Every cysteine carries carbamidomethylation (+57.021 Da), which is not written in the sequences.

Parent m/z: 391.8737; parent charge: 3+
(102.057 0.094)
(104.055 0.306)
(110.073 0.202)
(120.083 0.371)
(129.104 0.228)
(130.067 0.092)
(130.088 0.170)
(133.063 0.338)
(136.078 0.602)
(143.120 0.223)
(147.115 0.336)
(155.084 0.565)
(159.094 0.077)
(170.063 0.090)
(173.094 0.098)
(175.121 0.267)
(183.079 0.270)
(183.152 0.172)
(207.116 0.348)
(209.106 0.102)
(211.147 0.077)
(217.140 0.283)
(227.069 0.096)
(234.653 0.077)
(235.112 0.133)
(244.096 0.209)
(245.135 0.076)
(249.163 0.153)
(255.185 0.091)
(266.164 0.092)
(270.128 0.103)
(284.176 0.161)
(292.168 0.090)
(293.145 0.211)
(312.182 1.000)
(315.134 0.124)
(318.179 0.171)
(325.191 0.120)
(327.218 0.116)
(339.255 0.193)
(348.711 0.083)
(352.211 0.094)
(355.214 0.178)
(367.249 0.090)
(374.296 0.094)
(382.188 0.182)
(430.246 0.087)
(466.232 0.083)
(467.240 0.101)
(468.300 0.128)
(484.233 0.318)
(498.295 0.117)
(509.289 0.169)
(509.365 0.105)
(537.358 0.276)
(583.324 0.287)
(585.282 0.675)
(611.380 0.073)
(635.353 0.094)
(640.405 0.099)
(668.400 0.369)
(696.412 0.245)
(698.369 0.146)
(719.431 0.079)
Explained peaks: 147.115 = y1 +K; 284.176 = y2 +H; 355.214 = y3 +A; 468.300 = y4 +L; 234.653 = y4²⁺; 583.324 = y5 +D; 292.168 = y5²⁺; 696.412 = y6 +L; 348.711 = y6²⁺; 430.246 = y7²⁺ +Y; 244.096 = b2 +DQ; 315.134 = b3 +A; 129.104 = y1-H2O; 130.088 = y1-NH3; 266.164 = y2-H2O; 227.069 = b2-NH3; 110.073 = immonium H; 136.078 = immonium Y
Proposed peptide: DQAYLDLAHK [0.99]
PTMs: none | Molecular formula: C52H80N14O17 | Mass error: +14.2 ppm | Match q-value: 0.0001 | Protein: DUF871 domain-containing protein (RAK27_05845, A0AAW9JRN1) | Position in protein: 18-27 | Protein's organism: Carnobacterium maltaromaticum | Observed mass: 1172.599 Da | Stretches of unproven order: D1-Q2

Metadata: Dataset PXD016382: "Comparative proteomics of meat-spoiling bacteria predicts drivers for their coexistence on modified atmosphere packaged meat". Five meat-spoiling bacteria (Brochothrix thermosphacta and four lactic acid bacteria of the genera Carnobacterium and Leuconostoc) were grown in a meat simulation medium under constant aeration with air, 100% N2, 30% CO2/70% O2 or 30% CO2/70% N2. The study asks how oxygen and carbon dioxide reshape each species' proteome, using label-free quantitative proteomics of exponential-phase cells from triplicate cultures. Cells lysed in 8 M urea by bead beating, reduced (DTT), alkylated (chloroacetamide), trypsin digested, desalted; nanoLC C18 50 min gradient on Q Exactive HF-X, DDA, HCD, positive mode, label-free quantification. Sample details: material: bacterial cells; medium: meat simulation medium; time: exponential growth phase. Digested with trypsin. Instrument used: Q Exactive HF-X. Fragmentation used: HCD.